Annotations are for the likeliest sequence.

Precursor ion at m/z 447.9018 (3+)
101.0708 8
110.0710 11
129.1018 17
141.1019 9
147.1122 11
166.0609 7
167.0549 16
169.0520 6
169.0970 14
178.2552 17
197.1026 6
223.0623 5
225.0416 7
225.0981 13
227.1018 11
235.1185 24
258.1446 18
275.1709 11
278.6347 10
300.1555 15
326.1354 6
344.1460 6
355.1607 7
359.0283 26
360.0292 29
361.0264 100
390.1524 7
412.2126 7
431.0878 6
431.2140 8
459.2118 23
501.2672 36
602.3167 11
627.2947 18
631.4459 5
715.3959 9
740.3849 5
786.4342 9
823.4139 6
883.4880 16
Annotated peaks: y1 +K = 147.1122, y2 +Q = 275.1709, y4 +PE = 501.2672, y5 +T = 602.3167, y6 +L = 715.3959, y7 +A = 786.4342, y8 +P = 883.4880, b2 +PH = 235.1185, b4 +SH = 459.2118, b5++ +P = 278.6347, b6 +A = 627.2947, b7 +L = 740.3849, y1-H2O = 129.1018, y2-NH3 = 258.1446, b8-H2O = 823.4139, b8-H2O++ = 412.2126, a4 = 431.2140, internal PEQ = 355.1607, Q immonium = 101.0708, H immonium = 110.0710
Proposed sequence: PHSHPALTPEQK - 0.99
Mods: none | Elemental formula: C59H92N18O18 | Mass error: -0.1 ppm | Matched intensity: 46% | Bonds covered: 8 of 11 | Protein's organism: Oryctolagus cuniculus

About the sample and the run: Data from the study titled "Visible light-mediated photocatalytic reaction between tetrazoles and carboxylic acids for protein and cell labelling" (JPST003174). The study develops a visible light-driven photocatalytic conversion of tetrazoles into nitrile imines that react with carboxylic acids in water, used to label carboxylic acid residues in proteins. Purified model proteins (bovine serum albumin, aldolase, chymotrypsinogen, glutathione S-transferase) and a control versus probe-treated sample were analysed by mass spectrometry to identify labelled sites. Proteolysis was carried out with trypsin. Fragmentation = HCD.